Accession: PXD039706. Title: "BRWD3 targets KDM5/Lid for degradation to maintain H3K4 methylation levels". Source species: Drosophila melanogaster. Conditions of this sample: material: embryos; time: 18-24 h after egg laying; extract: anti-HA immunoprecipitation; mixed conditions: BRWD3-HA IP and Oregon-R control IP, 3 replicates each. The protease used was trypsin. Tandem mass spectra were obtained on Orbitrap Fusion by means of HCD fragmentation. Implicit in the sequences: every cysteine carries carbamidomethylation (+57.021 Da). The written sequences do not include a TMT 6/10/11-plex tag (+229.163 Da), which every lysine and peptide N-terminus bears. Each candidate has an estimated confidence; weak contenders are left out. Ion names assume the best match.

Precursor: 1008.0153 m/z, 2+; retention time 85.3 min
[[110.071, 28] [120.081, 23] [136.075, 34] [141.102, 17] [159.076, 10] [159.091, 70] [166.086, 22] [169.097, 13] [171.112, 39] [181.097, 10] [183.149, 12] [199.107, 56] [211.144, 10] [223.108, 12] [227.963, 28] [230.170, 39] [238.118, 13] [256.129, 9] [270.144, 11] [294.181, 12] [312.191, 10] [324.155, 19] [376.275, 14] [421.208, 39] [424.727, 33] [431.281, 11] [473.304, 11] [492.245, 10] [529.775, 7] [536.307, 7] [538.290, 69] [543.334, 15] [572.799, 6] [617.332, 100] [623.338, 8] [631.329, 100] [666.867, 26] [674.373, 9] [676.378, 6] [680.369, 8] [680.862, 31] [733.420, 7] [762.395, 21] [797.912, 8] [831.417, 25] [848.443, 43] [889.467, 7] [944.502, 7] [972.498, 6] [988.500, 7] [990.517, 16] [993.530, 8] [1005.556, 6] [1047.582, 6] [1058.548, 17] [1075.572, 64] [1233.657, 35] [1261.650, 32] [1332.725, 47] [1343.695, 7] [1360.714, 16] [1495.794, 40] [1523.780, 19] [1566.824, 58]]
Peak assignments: 120.081: immonium F, 136.075: immonium Y, 141.102: int(AP-CO), 159.076: int(TG), 159.091: immonium W, 166.086: y1+, 169.097: int(AP), 171.112: int(PT-CO), 181.097: int(PT-H2O), 199.107: int(PT), 223.108: y2+, 230.170: intact tag, 238.118: int(PTG-H2O), 256.129: int(PTG), 270.144: int(APT), 324.155: y3+, 421.208: y4+, 473.304: b2+, 492.245: y5+, 529.775: b7-NH3++, 538.290: b7++, 631.329: b8++, 680.862: b9++, 733.420: b4+, 762.395: b10++, 797.912: b11++, 831.417: b5-NH3+, 848.443: b5+, 944.502: b6-NH3+, 1047.582: a7+, 1058.548: b7-NH3+, 1075.572: b7+, 1233.657: a8+, 1261.650: b8+, 1332.725: a9+, 1343.695: b9-NH3+, 1360.714: b9+, 1495.794: a10+, 1523.780: b10+
Likeliest peptide: SRPYDLNWVYAPTGF
Estimated confidence: 99%
Mods: only the fixed ones
Elemental formula: C93[13C]4H136N21[15N]O25
Calculated monoisotopic mass: 2014.0152 Da
Share of listed intensity explained: 70%
Bonds covered: 11 of 14
Protein match: non-specific serine/threonine protein kinase (sti, M9PI41)
Position in protein: 1726-1740
Protein's organism: Drosophila melanogaster
Observed mass: 2014.016 Da
Specificity: one end was not made by the enzyme
Order taken from the database: S1-R2, P3-Y4, L6-N7